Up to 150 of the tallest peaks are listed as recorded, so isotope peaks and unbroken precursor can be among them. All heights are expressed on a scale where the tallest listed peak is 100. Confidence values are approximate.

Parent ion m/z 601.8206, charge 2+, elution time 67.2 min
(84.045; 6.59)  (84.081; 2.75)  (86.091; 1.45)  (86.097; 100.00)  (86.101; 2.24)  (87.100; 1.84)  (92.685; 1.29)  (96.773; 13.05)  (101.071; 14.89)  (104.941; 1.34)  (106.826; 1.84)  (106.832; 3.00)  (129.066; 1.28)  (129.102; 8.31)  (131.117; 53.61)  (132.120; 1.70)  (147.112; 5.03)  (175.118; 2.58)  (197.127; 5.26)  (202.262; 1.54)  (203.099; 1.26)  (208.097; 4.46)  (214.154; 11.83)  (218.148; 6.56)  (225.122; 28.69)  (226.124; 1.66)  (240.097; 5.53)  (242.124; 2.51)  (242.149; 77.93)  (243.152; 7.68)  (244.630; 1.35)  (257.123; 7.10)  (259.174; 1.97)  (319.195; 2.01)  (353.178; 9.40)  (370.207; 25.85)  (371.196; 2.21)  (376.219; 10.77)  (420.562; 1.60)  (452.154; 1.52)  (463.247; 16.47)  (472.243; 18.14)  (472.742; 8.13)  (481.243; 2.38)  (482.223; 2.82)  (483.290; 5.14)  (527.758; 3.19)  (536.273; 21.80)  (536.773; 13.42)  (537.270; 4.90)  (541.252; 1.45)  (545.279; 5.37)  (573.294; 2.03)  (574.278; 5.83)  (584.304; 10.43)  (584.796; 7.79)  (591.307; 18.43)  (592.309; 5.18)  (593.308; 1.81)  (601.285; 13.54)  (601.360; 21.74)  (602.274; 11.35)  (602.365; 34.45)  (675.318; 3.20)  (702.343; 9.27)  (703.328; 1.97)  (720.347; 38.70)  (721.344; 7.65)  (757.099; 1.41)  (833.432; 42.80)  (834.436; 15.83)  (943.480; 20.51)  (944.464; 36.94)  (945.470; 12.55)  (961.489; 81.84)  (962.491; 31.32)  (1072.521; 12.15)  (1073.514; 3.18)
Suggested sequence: LQQLEQSGTAK
Confidence: 99%
PTMs: none | Elemental formula: C50H87N15O19 | Calculated mass: 1201.6303 Da | Explained intensity: 76% | Order not shown by the fragments: none
Peak labels: 86.097 imm L/I | 961.489 y(9) | 242.149 b(2) | 833.432 y(8) | 720.347 y(7) | 944.464 y(9)-NH3 | 962.491 y(9) isotope | 225.122 b(2)-NH3 | 370.207 b(3) | 536.273 y(10)-H2O 2+ | 943.480 y(9)-H2O | 591.307 y(6) | 472.243 y(9)-H2O 2+ | 463.247 y(5) | 834.436 y(8) isotope | 101.071 imm Q | 536.773 y(10)-H2O 2+ isotope | 945.470 y(9)-NH3 isotope | 1072.521 y(10)-NH3 | 214.154 a(2) | 376.219 y(4) | 353.178 b(3)-NH3 | 702.343 y(7)-H2O | 129.102 y(1)-H2O | 472.742 y(9)-H2O 2+ isotope | 243.152 b(2) isotope | 257.123 internal-QQ | 84.045 imm E-H2O | 218.148 y(2) | 574.278 y(6)-NH3 | 545.279 y(10) 2+ | 592.309 y(6) isotope | 483.290 b(4) | 147.112 y(1) | 537.270 y(10)-H2O 2+ 2nd isotope | 84.081 imm K-NH3 | 481.243 y(9) 2+ | 573.294 y(6)-H2O | 319.195 y(3) | 703.328 y(7)-NH3 | 87.100 imm L/I isotope | 593.308 y(6) 2nd isotope | 226.124 b(2)-NH3 isotope

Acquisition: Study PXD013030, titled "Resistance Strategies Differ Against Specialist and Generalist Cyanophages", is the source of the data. Experimental condition: organism: Synechococcus; treatment: cyanophage infection. Enzymatic digestion was performed using trypsin. The fragmentation method was HCD, and the measurements were made on Q Exactive.